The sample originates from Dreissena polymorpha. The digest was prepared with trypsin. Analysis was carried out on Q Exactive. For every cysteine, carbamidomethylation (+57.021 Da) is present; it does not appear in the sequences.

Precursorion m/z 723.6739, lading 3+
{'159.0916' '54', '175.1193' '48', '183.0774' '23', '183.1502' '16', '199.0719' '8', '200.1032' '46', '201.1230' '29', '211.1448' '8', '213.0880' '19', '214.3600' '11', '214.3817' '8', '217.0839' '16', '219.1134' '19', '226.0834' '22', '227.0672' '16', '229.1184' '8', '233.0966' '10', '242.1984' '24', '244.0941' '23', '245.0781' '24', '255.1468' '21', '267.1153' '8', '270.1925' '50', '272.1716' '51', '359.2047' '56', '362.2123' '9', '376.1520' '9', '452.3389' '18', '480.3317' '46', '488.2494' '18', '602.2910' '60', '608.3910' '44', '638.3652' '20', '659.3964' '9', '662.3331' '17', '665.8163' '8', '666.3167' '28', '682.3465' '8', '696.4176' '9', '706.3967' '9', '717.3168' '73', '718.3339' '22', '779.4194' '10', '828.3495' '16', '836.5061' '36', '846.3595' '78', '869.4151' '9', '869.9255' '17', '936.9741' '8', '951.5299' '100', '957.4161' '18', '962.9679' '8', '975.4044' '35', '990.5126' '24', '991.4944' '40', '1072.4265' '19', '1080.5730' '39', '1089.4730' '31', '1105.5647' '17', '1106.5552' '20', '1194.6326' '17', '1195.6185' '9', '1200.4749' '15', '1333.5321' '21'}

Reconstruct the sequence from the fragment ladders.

The precursor at m/z 723.6739 with charge 3+ has a neutral mass of 2168.000 Da.

y ions, from the C-terminus, starting at water plus a proton (19.018):
y1 175.1193: +156.1015 = R
y2 272.1716: +97.0523 = P
y3 359.2047: +87.0331 = S
y4 488.2494: +129.0447 = E
y5 602.2910: +114.0416 = N
y6 717.3168: +115.0258 = D
y7 846.3595: +129.0427 = E
y8 975.4044: +129.0449 = E
y ion 1333.5321: +358.1277 = a gap (residues unknown)
Final y -> MH+: 835.48 = a gap (residues unknown)

b series (read from the N-terminus; start 1.007, a proton):
b2 270.1925: +269.1852 = a gap, perhaps L/I + R
b4 480.3317: +210.1392 = a gap, perhaps L/I + P
b5 608.3910: +128.0593 = Q
b7 836.5061: +228.1151 = a gap, perhaps D + L/I, or E + V
b8 951.5299: +115.0238 = D
b9 1080.5730: +129.0431 = E

The complement of y 975.4044 lies 114.04 from b 1080.5730: N

Reading, N- to C-terminus: [269.1852 Da][210.1392 Da]Q[228.1151 Da]DENEEDNESPR (unresolved stretches are given as masses).

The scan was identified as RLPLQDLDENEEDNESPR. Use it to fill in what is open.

RL accounts for the 269.1852 gap (calc. 269.185).
PL accounts for the 210.1392 gap (calc. 210.137).
DL accounts for the 228.1151 gap (calc. 228.111).
Total: 2167.998 Da calculated, 2168.000 Da from the precursor.

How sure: 99%
Peak labels:
y1 175.1193
internal LP-CO 183.1502
internal ES-H2O 199.0719
internal DL-CO 201.1230
internal LP 211.1448
internal ES 217.0839
internal DE-H2O 227.0672
internal DL 229.1184
a2 242.1984
internal QD 244.0941
internal DE 245.0781
y2-NH3 255.1468
b2 270.1925
y2 272.1716
y3 359.2047
b6++ 362.2123
a4 452.3389
b4 480.3317
y4 488.2494
y5 602.2910
b5 608.3910
b11++ 662.3331
internal PLQDLD 682.3465
b6-NH3 706.3967
y6 717.3168
b12-NH3++ 718.3339
y7-H2O 828.3495
b7 836.5061
y7 846.3595
b8 951.5299
y8 975.4044
y9-NH3 1072.4265
b9 1080.5730
y10-H2O 1200.4749
y11 1333.5321